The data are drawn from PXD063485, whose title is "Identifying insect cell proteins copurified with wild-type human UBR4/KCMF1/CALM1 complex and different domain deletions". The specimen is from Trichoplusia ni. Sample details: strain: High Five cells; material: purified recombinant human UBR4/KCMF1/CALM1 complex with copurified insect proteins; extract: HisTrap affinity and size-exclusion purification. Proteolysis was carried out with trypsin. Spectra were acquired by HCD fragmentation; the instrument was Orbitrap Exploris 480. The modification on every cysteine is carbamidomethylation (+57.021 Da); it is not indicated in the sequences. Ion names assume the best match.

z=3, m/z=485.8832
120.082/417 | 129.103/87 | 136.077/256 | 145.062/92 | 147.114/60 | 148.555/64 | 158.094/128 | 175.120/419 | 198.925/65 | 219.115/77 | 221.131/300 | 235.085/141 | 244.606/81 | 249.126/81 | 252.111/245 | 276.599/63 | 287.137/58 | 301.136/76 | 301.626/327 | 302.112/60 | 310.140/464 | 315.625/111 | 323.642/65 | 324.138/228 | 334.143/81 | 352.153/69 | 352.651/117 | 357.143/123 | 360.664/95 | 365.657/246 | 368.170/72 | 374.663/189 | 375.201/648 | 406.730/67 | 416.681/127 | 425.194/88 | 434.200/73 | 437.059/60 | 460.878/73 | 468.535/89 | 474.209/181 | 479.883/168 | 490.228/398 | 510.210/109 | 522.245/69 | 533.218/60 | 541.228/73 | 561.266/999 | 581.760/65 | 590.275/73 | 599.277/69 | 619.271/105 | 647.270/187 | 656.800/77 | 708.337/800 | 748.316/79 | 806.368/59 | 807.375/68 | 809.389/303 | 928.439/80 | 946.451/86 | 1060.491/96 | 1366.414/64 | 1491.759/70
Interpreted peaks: 175.12 is y1; 375.20 is y3; 490.23 is y4; 561.27 is y5; 708.34 is y6; 809.39 is y7; 946.45 is y8; 1060.49 is y9; 599.28 is y10 2+; 145.06 is b2; 510.21 is b5; 647.27 is b6; 324.14 is b6 2+; 748.32 is b7; 374.66 is b7 2+; 541.23 is b10 2+; 158.09 is y1-NH3; 287.14 is y2-NH3; 928.44 is y8-H2O; 590.28 is y10-H2O 2+; 315.63 is b6-NH3 2+; 365.66 is b7-H2O 2+; 619.27 is a6; 479.88 is precursor-H2O 3+; 219.12 is FA internal; 221.13 is TF-CO internal; 249.13 is TF internal; 252.11 is NH internal; 334.14 is FAD internal; 120.08 is imm F
Candidate peptides:
* GSNHNHTFADAER: near certain, 99%
PTMs: none; Calculated monoisotopic mass: 1454.6287 Da; Error: -0.6 ppm; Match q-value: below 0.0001; Protein: Ribosome-binding protein 1-like isoform X1 (LOC113504836, A0A7E5WSG9); Observed mass: 1454.628 Da; Order not shown by the fragments: G1-S2, A11-E12